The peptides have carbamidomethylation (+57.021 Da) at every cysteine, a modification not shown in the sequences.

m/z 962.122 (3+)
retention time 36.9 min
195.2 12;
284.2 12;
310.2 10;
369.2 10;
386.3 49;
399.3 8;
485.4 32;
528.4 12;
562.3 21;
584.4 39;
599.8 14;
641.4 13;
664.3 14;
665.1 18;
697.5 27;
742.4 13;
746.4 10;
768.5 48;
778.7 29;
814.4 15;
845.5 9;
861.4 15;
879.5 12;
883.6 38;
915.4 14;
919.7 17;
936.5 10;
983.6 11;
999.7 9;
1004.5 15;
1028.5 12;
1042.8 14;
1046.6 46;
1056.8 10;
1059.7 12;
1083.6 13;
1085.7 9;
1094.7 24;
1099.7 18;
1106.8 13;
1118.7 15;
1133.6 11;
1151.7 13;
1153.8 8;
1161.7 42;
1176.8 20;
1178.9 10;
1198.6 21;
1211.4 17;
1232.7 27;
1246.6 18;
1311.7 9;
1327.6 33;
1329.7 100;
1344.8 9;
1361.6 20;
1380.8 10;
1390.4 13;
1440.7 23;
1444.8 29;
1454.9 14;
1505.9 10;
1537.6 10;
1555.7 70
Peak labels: 386.3 is y(4), 485.4 is y(5), 584.4 is y(6), 697.5 is y(7), 768.5 is y(8), 883.6 is y(9), 1046.6 is y(10), 1161.7 is y(11), 1232.7 is y(12), 1329.7 is y(13), 1444.8 is y(14), 195.2 is b(2), 310.2 is b(3), 528.4 is b(5), 641.4 is b(6), 742.4 is b(7), 879.5 is b(8), 936.5 is b(9), 1083.6 is b(10), 1198.6 is b(11), 599.8 is b(11)²⁺, 1327.6 is b(12), 664.3 is b(12)²⁺, 1440.7 is b(13), 1555.7 is b(14), 778.7 is b(14)²⁺, 1094.7 is b(20)²⁺, 369.2 is y(4)-NH3, 1028.5 is y(10)-H2O, 861.4 is b(8)-H2O, 1085.7 is b(20)-H2O²⁺
Interpretation: GHDFALTHGFDEIDPADYDALVVPGGR (almost certain)
Modifications: none; Theoretical neutral mass: 2883.3464 Da; Intensity explained: 66%; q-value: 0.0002; Observed mass: 2883.344 Da; Residues whose order the peaks leave open: G1-H2, F4-A5, P24-R27

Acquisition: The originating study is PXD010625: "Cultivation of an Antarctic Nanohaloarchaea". Experimental condition: run type: fraction series; organism: Candidatus Nanohaloarchaeum antarcticus with Halorubrum lacusprofundi (enrichment co-culture); material: cells (whole cell protein extract); extract: SDS-PAGE gel slice, in-gel trypsin digest; fraction: gel slice below 52 kDa. The digest was prepared with trypsin. Instrument of acquisition: Orbitrap Fusion Lumos. The fragment scans are low resolution (about ±0.5 m/z).